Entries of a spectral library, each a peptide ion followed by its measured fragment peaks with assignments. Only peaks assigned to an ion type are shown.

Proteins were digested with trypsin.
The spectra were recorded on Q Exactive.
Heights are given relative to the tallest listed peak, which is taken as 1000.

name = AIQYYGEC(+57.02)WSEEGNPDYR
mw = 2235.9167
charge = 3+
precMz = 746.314
   ProductMz       Height   annotation
     157.134          441           a2
     159.092          599       imm(W)
     172.072           44  internal-GN
     175.119          136           y1
     185.129          204           b2
     187.072           44  internal-GE
     199.071           34 internal-SE-H2O
     217.082           89  internal-SE
     241.082           26 internal-EE-H2O
     242.150           46  internal-IQ
     259.092           22  internal-EE
     264.135           59 internal-QY-CO
     283.104           27 internal-EGN-H2O
     290.080           28 internal-EC(+57.02)
     292.129           97  internal-QY
     301.114           24 internal-EGN
     313.187          318           b3
     319.122          115 internal-C(+57.02)W-CO
     321.155           31       y2-NH3
     338.182         1000           y2
     346.124           19 internal-SEE
     347.102           41 internal-GEC(+57.02)
     347.118           90 internal-C(+57.02)W
     350.135           36 internal-YGE
     453.210           38           y3
     476.250          124           b4
     533.235           45       y4-NH3
     550.262          300           y4
     639.314           24           b5
     664.305           36           y5
     721.327          344           y6
     832.358           28       y7-H2O
     850.369          253           y7
     979.409          121           y8
    1066.446          179           y9
    1252.521           33          y10
Confidence in the match: 0.99

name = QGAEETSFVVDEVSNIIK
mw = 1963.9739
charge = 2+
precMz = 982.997
   ProductMz       Height   annotation
     147.113          432           y1
     158.092          120           a2
     168.077          172       b2-H2O
     169.061          170       b2-NH3
     186.087          573           b2
     201.087          682  internal-AE
     235.108          187  internal-SF
     239.114          168       b3-H2O
     240.098          921       b3-NH3
     241.082          174 internal-EE-H2O
     245.076          113  internal-DE
     257.124          659           b3
     259.092          736  internal-EE
     260.197          650           y2
     315.166          120 internal-SNI
     330.130          132 internal-AEE
     342.130          174 internal-EET-H2O
     360.140          190 internal-EET
     368.157          235       b4-H2O
     369.141          673       b4-NH3
     386.167          220           b4
     487.326          128           y4
     498.184          441       b5-NH3
     574.355          816           y5
     673.424          251           y6
     802.466          149           y7
     917.491          499           y8
    1016.566         1000           y9
    1115.631          966          y10
    1262.695          504          y11
    1263.697          613  y11 isotope
    1349.726          567          y12
    1350.729          586  y12 isotope
    1450.777          208          y13
    1451.778          226  y13 isotope
Confidence in the match: 0.99

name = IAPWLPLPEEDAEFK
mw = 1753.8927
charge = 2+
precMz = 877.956
   ProductMz       Height   annotation
     129.102           74       y1-H2O
     147.113           76           y1
     157.134           32           a2
     159.092          195       imm(W)
     185.128           32           b2
     282.181           38           b3
     294.182           34           y2
     355.177           90 internal-APW
     356.145           67 internal-PEE
     397.224          567 internal-PWL
     440.266          107           a4
     468.261          210           b4
     471.173           29 internal-PEED
     494.261          106           y4
     510.307           33 internal-WLPL
     542.209           29 internal-PEEDA
     553.350           41           a5
     581.344           92           b5
     609.289           36           y5
     671.252           72 internal-PEEDAE
     738.329           34           y6
     964.427          350           y8
    1077.507           37           y9
    1156.547           18      y10-H2O
    1174.564         1000          y10
    1287.643          164          y11
Confidence in the match: 0.99

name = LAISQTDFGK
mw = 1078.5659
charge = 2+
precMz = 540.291
   ProductMz       Height   annotation
      84.045           50   imm(Q-NH3)
      84.082          100   imm(K-NH3)
      86.097         1000     imm(L/I)
     101.072           54       imm(Q)
     120.081          250       imm(F)
     129.103           93       y1-H2O
     130.086           47       y1-NH3
     147.113           70           y1
     157.134          228           a2
     173.129           23 internal-IS-CO
     183.113           15 internal-IS-H2O
     185.129          178           b2
     186.124           16       y2-H2O
     201.124           77  internal-IS
     204.135           76           y2
     216.098           12  internal-SQ
     217.082           11  internal-TD
     351.203           82           y3
     466.230           18           y4
     567.278           14           y5
     695.337           14           y6
     782.369          166           y7
     895.452           64           y8
     966.493           14           y9
Confidence in the match: 0.99

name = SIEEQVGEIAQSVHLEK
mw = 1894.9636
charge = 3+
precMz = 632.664
   ProductMz       Height   annotation
     147.113           45           y1
     173.129         1000           a2
     183.113           21       b2-H2O
     201.124          244           b2
     258.145           82       y2-H2O
     276.155           43           y2
     300.156           35 internal-GEI
     330.166           27           b3
     369.141          133 internal-EEQ-H2O
     380.193           24 internal-HLE
     387.151           86 internal-EEQ
     389.239           34           y3
     526.298           84           y4
     625.369           23           y5
     712.399           44           y6
     823.428           34       y7-NH3
     840.458           24           y7
     911.494           93           y8
    1024.577           38           y9
    1210.640          113          y11
    1309.721           27          y12
Confidence in the match: 0.99